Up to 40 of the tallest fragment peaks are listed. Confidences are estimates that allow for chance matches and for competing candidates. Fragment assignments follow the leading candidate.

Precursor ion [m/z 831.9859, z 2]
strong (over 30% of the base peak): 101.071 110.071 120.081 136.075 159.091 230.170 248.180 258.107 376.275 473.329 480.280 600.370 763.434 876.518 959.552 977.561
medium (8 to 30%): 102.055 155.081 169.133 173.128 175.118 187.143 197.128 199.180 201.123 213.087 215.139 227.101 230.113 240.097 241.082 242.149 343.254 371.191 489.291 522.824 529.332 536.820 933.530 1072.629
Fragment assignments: b1 +[TMT6plex]-L (343.254), b2 +W (529.332), b3 +A (600.370), b4 +Y (763.434), b5 +L (876.518), b6 +T (977.561), b6-H2O (959.552), b7-H2O (1072.629), int. IQE (371.191), imm. Q (101.071), imm. E (102.055), imm. Y (136.075), imm. W (159.091), cleaved tag (230.170)
Peptide call: [TMT6plex]-LWAYLTIQELLA [confident]
Error: -1.4 ppm
Bond coverage: 6 of 11
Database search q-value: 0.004
Protein: Inter-alpha-trypsin inhibitor heavy chain H1 (ITIH1, Q0VCM5)
Specificity: one end was not made by the enzyme
Order not fixed by the main ion series: I7-A12

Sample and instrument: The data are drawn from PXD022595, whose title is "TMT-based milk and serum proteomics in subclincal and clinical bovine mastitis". The analysed material came from Bos taurus. Experimental condition: material: serum. Digestion: trypsin. Acquisition was done on Q Exactive.